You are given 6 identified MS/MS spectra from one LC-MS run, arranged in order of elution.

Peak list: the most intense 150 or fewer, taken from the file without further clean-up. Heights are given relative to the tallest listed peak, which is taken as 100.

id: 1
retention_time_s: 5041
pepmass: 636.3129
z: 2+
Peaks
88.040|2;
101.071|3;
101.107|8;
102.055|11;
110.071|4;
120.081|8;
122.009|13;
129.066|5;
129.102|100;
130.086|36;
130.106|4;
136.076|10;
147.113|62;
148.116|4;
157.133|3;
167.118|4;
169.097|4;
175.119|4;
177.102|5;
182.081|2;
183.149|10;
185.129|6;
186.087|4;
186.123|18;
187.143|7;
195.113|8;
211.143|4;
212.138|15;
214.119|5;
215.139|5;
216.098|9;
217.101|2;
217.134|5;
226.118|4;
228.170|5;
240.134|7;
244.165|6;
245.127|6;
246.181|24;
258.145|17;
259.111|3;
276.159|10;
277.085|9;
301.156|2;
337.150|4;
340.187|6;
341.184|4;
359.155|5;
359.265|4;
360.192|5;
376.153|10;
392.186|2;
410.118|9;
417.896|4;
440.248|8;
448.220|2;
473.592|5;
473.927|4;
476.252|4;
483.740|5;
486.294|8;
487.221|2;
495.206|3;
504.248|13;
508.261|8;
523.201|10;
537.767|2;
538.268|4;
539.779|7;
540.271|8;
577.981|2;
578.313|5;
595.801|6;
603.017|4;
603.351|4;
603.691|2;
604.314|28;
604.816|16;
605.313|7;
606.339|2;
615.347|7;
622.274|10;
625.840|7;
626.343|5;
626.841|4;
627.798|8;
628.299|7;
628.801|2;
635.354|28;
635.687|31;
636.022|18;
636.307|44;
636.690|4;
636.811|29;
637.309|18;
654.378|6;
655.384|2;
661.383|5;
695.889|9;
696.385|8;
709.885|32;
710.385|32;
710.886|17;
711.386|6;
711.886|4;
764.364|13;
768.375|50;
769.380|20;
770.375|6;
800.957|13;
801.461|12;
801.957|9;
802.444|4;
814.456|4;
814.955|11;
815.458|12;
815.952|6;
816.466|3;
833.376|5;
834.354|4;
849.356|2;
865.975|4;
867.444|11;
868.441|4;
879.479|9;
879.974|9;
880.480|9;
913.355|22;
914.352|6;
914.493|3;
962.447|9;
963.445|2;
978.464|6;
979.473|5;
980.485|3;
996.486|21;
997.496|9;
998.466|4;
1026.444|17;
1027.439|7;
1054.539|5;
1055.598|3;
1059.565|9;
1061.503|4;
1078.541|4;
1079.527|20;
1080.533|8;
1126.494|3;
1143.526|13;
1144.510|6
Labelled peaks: 129.102: y1-H2O, 147.113: y1, 768.375: y6, 130.086: y1-NH3, 604.314: precursor-CH4SO^2, 246.181: y2, 913.355: b7, 996.486: y8, 769.380: y6 iso1, 1079.527: y9-CH4SO, 1026.444: b8, 604.816: precursor-CH4SO^2 iso1, 212.138: b2-CH4SO, 504.248: b4, 1143.526: y9, 764.364: b6, 102.055: immonium E, 867.444: y7, 376.153: internal-M[+15.9949]EV, 523.201: internal-PYC[+45.9877]I, 622.274: internal-PYC[+45.9877]IV, 136.076: immonium Y, 962.447: b8-CH4SO, 410.118: internal-PYC[+45.9877], 997.496: y8 iso1, 1080.533: y9-CH4SO iso1, 101.107: a1, 627.798: precursor-NH3^2, 440.248: b4-CH4SO, 508.261: y4, 605.313: precursor-CH4SO^2 iso2, 1027.439: b8 iso1, 628.299: precursor-NH3^2 iso1, 914.352: b7 iso1, 228.170: y2-H2O, 360.192: internal-VPY, 476.252: a4, 359.265: y3, 341.184: b3-CH4SO, 148.116: y1 iso1, 868.441: y7 iso1, 130.106: y1-H2O iso1, 259.111: b2-NH3, 1126.494: y9-NH3, 301.156: b5^2, 487.221: b4-NH3, 628.801: precursor-NH3^2 iso2, 963.445: b8-CH4SO iso1, 849.356: b7-CH4SO
Possible peptides:
  KM[+15.9949]EVPYC[+45.9877]IVK, strong

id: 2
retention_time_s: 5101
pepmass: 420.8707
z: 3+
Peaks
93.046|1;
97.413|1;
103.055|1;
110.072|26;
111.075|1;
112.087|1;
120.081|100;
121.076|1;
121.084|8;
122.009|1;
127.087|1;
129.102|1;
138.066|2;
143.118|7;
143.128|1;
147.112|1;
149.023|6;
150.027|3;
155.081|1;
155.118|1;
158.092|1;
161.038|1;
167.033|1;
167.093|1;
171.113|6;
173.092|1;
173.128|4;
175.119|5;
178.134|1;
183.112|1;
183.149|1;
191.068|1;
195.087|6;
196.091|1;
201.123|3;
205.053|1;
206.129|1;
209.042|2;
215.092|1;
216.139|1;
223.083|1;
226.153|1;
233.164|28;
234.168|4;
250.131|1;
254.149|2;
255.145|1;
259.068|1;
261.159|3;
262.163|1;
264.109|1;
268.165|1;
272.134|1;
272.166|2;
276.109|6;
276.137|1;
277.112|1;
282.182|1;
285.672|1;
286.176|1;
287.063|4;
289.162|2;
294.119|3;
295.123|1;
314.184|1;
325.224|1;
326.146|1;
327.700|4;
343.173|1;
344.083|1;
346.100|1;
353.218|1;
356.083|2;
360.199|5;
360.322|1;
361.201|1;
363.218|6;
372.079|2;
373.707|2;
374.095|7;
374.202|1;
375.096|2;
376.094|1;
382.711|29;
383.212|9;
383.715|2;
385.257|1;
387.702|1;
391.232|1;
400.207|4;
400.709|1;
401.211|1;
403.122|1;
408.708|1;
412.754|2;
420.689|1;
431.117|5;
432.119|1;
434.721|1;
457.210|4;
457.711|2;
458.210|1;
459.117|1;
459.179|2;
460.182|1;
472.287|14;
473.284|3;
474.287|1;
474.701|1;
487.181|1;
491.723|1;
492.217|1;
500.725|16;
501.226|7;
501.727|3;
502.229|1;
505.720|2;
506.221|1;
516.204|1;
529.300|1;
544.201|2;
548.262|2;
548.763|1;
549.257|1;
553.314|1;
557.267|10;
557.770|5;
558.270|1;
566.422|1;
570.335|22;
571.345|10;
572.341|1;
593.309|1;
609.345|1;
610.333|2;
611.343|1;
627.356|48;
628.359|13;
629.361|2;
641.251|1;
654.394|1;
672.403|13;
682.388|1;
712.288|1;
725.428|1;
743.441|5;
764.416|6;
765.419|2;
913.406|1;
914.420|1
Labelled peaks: 120.081: immonium F, 627.356: y6, 382.711: y7^2, 233.164: a2, 110.072: immonium H, 570.335: y5, 500.725: y9^2, 628.359: y6 iso1, 557.267: y10^2, 383.212: y7^2 iso1, 121.084: immonium F iso1, 374.095: internal-SC[+45.9877]H, 501.226: y9^2 iso1, 195.087: internal-HG, 764.416: y7, 360.199: y3, 175.119: y1, 557.770: y10^2 iso1, 431.117: internal-SC[+45.9877]HG, 457.210: y8^2, 173.128: internal-LS-CO, 234.168: a2 iso1, 287.063: internal-C[+45.9877]H, 501.727: y9^2 iso2, 261.159: b2, 201.123: internal-LS, 473.284: y4, 765.419: y7 iso1, 356.083: internal-SC[+45.9877]H-H2O, 629.361: y6 iso2, 610.333: y6-NH3, 548.262: y10-H2O^2, 457.711: y8^2 iso1, 289.162: y2, 383.715: y7^2 iso2, 375.096: internal-SC[+45.9877]H iso1, 491.723: y9-H2O^2, 548.763: y10-H2O^2 iso1, 155.081: internal-GP, 272.134: y2-NH3, 259.068: internal-C[+45.9877]H-CO, 487.181: internal-LSC[+45.9877]H, 558.270: y10^2 iso2, 112.087: immonium R-NH3, 158.092: y1-NH3, 913.406: y8, 553.314: y5-NH3, 167.093: internal-HG-CO, 458.210: y8^2 iso2, 492.217: y9-NH3^2, 285.672: y5^2, 374.202: y7-NH3^2, 502.229: y9^2 iso3, 183.112: internal-LS-H2O, 111.075: immonium H iso1, 344.083: internal-C[+45.9877]HG, 196.091: internal-HG iso1, 432.119: internal-SC[+45.9877]HG iso1, 127.087: internal-GP-CO, 343.173: y3-NH3, 361.201: y3 iso1, 262.163: b2 iso1, 474.287: y4 iso1, 268.165: internal-GPL, 282.182: internal-PLA, 314.184: y6^2
Possible peptides:
  FLSC[+45.9877]HGPLANR, strong

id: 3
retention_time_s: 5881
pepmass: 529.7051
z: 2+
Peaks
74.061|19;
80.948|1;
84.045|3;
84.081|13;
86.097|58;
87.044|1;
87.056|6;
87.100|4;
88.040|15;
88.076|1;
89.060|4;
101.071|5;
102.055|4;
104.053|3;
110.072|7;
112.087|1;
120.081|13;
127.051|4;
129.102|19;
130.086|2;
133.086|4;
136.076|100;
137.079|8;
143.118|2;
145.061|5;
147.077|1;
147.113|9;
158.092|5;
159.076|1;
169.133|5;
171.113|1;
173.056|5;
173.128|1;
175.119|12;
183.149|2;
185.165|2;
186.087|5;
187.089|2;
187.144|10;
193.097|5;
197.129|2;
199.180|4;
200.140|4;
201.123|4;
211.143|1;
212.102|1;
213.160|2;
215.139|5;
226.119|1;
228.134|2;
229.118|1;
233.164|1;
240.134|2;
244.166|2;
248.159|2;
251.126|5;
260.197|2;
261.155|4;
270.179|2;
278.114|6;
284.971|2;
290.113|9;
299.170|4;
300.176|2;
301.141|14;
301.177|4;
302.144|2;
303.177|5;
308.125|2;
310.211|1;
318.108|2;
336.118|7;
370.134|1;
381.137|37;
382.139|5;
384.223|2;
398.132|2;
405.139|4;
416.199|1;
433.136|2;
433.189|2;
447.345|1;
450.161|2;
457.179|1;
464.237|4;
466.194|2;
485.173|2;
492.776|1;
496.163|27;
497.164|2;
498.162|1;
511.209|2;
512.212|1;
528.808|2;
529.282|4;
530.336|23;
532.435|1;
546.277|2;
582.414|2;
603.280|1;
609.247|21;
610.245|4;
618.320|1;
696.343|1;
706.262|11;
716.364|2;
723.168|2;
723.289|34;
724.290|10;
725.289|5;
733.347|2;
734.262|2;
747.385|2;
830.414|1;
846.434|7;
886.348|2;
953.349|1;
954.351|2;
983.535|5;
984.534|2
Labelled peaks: 136.076: immonium Y, 86.097: immonium L/I, 381.137: y3, 723.289: y6, 496.163: y4, 609.247: y5, 88.040: a1, 175.119: y1, 706.262: y6-NH3, 724.290: y6 iso1, 137.079: immonium Y iso1, 336.118: b3, 278.114: internal-YN, 87.056: immonium N, 145.061: a2, 725.289: y6 iso2, 173.056: b2, 158.092: y1-NH3, 382.139: y3 iso1, 87.100: immonium L/I iso1, 201.123: internal-LD-CO, 200.140: internal-NL-CO, 610.245: y5 iso1, 308.125: a3, 497.164: y4 iso1, 228.134: internal-NL, 886.348: y7, 450.161: b4, 433.136: b4-NH3, 318.108: b3-H2O, 498.162: y4 iso2, 112.087: immonium R-NH3, 229.118: internal-LD
Possible peptides:
  DGYNLDGC[+45.9877]R, strong

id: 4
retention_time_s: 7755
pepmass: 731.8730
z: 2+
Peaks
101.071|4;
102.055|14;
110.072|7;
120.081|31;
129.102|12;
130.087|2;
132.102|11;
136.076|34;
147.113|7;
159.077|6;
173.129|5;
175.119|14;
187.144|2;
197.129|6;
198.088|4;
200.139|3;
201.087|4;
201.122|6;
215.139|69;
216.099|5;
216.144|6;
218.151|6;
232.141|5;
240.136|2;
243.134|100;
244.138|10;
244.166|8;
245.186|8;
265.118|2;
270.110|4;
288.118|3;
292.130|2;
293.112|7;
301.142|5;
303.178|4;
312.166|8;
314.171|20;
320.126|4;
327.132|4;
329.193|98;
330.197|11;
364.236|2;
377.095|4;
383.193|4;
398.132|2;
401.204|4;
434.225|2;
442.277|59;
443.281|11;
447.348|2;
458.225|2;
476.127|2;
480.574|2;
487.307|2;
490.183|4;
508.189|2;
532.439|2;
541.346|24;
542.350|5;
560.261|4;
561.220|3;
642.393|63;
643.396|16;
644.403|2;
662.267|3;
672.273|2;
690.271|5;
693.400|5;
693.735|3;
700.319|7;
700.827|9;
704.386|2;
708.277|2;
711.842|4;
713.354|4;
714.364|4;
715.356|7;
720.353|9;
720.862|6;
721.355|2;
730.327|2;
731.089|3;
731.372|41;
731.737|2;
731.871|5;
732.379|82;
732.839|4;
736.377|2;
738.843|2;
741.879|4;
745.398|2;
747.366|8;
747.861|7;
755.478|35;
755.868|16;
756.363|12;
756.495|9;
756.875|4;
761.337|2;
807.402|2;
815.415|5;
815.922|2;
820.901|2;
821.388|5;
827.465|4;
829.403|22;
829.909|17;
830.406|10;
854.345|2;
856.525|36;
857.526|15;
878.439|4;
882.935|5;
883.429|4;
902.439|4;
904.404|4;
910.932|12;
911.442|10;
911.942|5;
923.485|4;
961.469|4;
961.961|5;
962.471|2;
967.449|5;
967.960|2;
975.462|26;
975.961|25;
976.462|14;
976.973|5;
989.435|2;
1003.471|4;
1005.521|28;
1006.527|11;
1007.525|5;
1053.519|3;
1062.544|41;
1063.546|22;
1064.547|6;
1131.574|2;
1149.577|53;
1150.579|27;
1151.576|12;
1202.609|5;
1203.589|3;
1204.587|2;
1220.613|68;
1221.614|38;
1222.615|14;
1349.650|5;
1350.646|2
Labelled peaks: 243.134: b2, 329.193: y3, 215.139: a2, 1220.613: y12, 642.393: y6, 442.277: y4, 1149.577: y11, 1062.544: y10, 1221.614: y12 iso1, 856.525: y8, 755.478: y7, 1005.521: y9, 1150.579: y11 iso1, 541.346: y5, 1063.546: y10 iso1, 314.171: b3, 643.396: y6 iso1, 857.526: y8 iso1, 102.055: immonium E, 1222.615: y12 iso2, 175.119: y1, 1151.576: y11 iso2, 1006.527: y9 iso1, 330.197: y3 iso1, 443.281: y4 iso1, 244.138: b2 iso1, 312.166: y3-NH3, 201.122: internal-TV, 216.144: a2 iso1, 1064.547: y10 iso2, 159.077: internal-AS, 1349.650: y13, 1202.609: y12-H2O, 232.141: y2, 173.129: internal-TV-CO, 542.350: y5 iso1, 731.871: precursor^2, 1007.525: y9 iso2, 216.099: internal-ASG, 198.088: internal-ASG-H2O, 270.110: internal-EAS-H2O, 401.204: b4, 383.193: b4-H2O, 201.087: internal-EA, 288.118: internal-EAS, 1203.589: y12-NH3, 1131.574: y11-H2O, 458.225: b5, 644.403: y6 iso2, 1204.587: y12-NH3 iso1, 1350.646: y13 iso1
Possible peptides:
  LEASGC[+45.9877]TLTVLPGR, strong

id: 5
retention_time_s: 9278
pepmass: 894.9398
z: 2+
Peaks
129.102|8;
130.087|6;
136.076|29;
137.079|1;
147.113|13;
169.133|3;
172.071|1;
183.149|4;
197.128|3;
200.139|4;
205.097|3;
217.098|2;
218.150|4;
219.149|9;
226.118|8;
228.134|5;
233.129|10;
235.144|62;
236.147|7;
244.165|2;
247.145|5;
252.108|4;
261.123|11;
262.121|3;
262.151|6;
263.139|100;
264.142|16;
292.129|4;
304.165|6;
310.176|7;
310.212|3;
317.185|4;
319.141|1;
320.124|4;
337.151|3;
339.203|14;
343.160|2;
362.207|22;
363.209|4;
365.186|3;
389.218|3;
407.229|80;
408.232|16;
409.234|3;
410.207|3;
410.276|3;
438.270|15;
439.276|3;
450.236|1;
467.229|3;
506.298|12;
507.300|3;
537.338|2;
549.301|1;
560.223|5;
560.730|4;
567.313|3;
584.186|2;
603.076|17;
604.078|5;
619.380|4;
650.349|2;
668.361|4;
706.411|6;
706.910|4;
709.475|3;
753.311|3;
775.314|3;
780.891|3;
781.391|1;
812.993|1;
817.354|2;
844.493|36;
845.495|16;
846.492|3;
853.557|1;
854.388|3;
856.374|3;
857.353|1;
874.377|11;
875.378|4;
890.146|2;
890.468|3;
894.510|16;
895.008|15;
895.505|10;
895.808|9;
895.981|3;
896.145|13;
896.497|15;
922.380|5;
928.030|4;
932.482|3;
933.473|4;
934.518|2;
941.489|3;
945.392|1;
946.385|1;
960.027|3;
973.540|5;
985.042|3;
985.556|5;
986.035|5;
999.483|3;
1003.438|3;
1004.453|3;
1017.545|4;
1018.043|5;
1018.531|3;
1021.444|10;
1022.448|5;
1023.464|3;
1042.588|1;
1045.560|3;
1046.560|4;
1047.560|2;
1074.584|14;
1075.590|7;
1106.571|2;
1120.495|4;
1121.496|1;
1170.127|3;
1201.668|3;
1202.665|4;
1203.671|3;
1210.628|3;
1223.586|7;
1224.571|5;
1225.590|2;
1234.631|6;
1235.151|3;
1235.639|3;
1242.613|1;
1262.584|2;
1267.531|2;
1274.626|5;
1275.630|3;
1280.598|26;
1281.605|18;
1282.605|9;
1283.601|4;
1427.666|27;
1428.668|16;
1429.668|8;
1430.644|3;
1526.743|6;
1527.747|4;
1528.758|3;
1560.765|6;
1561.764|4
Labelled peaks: 263.139: b2, 407.229: y3, 235.144: a2, 844.493: y7, 136.076: immonium Y, 1427.666: y12, 1280.598: y11, 362.207: b3, 1281.605: y11 iso1, 845.495: y7 iso1, 1428.668: y12 iso1, 264.142: b2 iso1, 408.232: y3 iso1, 438.270: internal-PQLV, 339.203: internal-PQL, 1074.584: y9, 147.113: y1, 506.298: y4, 261.123: internal-PY, 233.129: internal-PY-CO, 219.149: internal-VF-CO, 1282.605: y11 iso2, 226.118: internal-PQ, 1429.668: y12 iso2, 129.102: y1-H2O, 1223.586: y10, 310.176: y2, 1075.590: y9 iso1, 236.147: a2 iso1, 130.087: y1-NH3, 304.165: internal-VFG, 1526.743: y13, 973.540: y8, 247.145: internal-VF, 1527.747: y13 iso1, 1283.601: y11 iso3, 619.380: y5, 363.209: b3 iso1, 197.128: internal-VP, 439.276: internal-PQLV iso1, 205.097: internal-FG, 169.133: internal-VP-CO, 1528.758: y13 iso2, 507.300: y4 iso1, 389.218: y3-H2O, 310.212: internal-LVP, 467.229: internal-YVFG, 410.207: internal-YVF, 409.234: y3 iso2, 846.492: y7 iso2, 1262.584: y11-H2O, 945.392: b8, 137.079: immonium Y iso1
Possible peptides:
  VYVFGC[+45.9877]TEPQLVPYK, strong

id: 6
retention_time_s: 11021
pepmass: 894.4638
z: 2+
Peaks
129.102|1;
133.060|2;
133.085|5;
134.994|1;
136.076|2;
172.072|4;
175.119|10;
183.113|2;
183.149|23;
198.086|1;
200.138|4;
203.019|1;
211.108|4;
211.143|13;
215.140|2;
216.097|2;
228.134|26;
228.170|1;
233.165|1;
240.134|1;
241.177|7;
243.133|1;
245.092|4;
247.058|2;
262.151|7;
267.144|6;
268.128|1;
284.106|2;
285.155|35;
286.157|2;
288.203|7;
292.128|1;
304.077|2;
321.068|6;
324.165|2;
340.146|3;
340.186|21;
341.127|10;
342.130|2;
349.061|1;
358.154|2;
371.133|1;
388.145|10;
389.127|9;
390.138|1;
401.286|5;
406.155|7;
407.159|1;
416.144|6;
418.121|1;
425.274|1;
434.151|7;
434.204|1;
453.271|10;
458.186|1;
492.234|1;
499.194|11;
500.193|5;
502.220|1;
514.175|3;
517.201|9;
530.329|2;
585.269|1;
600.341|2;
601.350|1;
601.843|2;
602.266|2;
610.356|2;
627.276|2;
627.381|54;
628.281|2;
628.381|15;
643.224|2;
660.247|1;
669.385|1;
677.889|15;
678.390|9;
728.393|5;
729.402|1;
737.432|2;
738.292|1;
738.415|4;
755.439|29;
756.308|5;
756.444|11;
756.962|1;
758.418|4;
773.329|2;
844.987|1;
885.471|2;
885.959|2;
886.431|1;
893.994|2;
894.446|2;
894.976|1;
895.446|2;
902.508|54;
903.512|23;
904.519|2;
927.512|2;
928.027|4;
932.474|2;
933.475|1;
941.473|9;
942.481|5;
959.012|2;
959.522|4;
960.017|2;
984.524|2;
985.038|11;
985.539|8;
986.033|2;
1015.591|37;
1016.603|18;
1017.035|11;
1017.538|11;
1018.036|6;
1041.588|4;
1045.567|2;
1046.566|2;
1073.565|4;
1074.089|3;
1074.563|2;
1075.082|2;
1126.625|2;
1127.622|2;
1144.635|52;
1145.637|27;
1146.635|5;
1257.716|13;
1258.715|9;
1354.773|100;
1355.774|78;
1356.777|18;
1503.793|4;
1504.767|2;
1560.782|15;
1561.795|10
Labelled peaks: 1354.773: y11, 1355.774: y11 iso1, 902.508: y7, 627.381: y5, 1144.635: y9, 1015.591: y8, 285.155: b3, 755.439: y6, 1145.637: y9 iso1, 228.134: b2, 903.512: y7 iso1, 183.149: internal-PI-CO, 340.186: internal-PIE, 1356.777: y11 iso2, 1016.603: y8 iso1, 677.889: y11^2, 1560.782: y13, 628.381: y5 iso1, 1257.716: y10, 211.143: internal-PI, 756.444: y6 iso1, 1561.795: y13 iso1, 453.271: internal-PIEL, 175.119: y1, 678.390: y11^2 iso1, 1258.715: y10 iso1, 406.155: a4, 288.203: y2, 434.151: b4, 267.144: b3-H2O, 416.144: b4-H2O, 321.068: internal-NGC[+45.9877], 756.308: b7-NH3, 1146.635: y9 iso2, 728.393: internal-PIELFQ, 401.286: y3, 211.108: b2-NH3, 172.072: internal-NG, 200.138: a2, 738.415: y6-NH3, 514.175: b5-NH3, 286.157: b3 iso1, 904.519: y7 iso2, 600.341: internal-PIELF, 530.329: y4, 1126.625: y9-H2O, 737.432: y6-H2O, 1127.622: y9-H2O iso1, 215.140: internal-IE-CO, 610.356: y5-NH3, 304.077: internal-GC[+45.9877]P, 773.329: b7, 247.058: internal-C[+45.9877]P, 243.133: internal-IE, 601.350: internal-PIELF iso1, 729.402: internal-PIELFQ iso1, 268.128: b3-NH3, 418.121: internal-NGC[+45.9877]P, 407.159: a4 iso1
Possible peptides:
  LNGC[+45.9877]PIELFQPEILR, strong

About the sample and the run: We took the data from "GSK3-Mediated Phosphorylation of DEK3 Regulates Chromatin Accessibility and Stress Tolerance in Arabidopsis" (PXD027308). The sample was taken from Arabidopsis thaliana. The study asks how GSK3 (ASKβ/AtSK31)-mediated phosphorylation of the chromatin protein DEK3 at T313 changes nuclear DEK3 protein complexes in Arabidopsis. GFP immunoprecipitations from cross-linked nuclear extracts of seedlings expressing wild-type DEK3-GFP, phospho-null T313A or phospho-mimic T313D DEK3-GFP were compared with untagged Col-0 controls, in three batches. 10-day-old seedlings formaldehyde cross-linked; nuclei isolated, chromatin sonicated; anti-GFP immunoprecipitation; glycine elution, trypsin digestion; nanoLC (UltiMate 3000, 2 h gradient) on Q Exactive. Conditions of this sample: material: seedling nuclei; time: 10 days old; genotype: DEK3 T313A-GFP (phospho-null); treatment: GFP immunoprecipitation; extract: anti-GFP pull-down of cross-linked nuclear extract. Cleavage enzyme: trypsin. The mass spectrometer used was Q Exactive, with HCD as the fragmentation method.